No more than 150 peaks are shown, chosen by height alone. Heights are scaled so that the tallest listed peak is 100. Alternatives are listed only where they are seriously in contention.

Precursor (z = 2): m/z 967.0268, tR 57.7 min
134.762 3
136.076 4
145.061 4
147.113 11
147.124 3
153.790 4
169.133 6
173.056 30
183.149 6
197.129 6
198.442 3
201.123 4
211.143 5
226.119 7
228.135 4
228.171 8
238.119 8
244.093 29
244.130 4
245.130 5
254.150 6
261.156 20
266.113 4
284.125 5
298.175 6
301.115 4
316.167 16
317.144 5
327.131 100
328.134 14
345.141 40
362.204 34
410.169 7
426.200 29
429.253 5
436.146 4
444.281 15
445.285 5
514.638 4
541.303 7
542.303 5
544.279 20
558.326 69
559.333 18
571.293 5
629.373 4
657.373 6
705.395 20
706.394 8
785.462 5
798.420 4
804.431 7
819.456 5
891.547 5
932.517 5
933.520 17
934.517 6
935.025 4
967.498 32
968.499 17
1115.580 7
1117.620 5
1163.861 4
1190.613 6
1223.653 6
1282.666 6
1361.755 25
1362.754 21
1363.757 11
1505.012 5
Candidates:
* (+43.01)-EATVKPFAIDIFPVTNK, 99%
Formula: C90H141N21O26
Share of listed intensity explained: 71%
Backbone bonds with an ion: 11 of 16
Observed mass: 1932.039 Da
Fragment annotation: a1 = 145.061 | y1 = 147.113 | int PV-CO = 169.133 | b1 = 173.056 | int PV = 197.129 | int TV = 201.123 | int VK = 228.171 | b2 = 244.093 | y2-NH3 = 244.130 | int PF = 245.130 | y2 = 261.156 | int PVT = 298.175 | int PFA = 316.167 | a3 = 317.144 | b3-H2O = 327.131 | b3-H2O M+1 = 328.134 | b3 = 345.141 | y3 = 362.204 | b4-H2O = 426.200 | int PFAI = 429.253 | y5-NH3 = 541.303 | y5-NH3 M+1 = 542.303 | int PFAID = 544.279 | y5 = 558.326 | y5 M+1 = 559.333 | y6 = 705.395 | y6 M+1 = 706.394 | b7-H2O = 798.420 | b10 = 1115.580 | y10 = 1117.620 | y12 = 1361.755 | y12 M+1 = 1362.754 | y12 M+2 = 1363.757

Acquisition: Organism of origin: Homo sapiens. Experimental condition: material: lung tissue; clinical group: lung squamous cell carcinoma tumor; method: label-free LC-MS/MS, Q Exactive, basic reversed-phase fractionation; fraction: bRPLC fraction 12. Protein digestion was performed with trypsin. Fragmentation = HCD.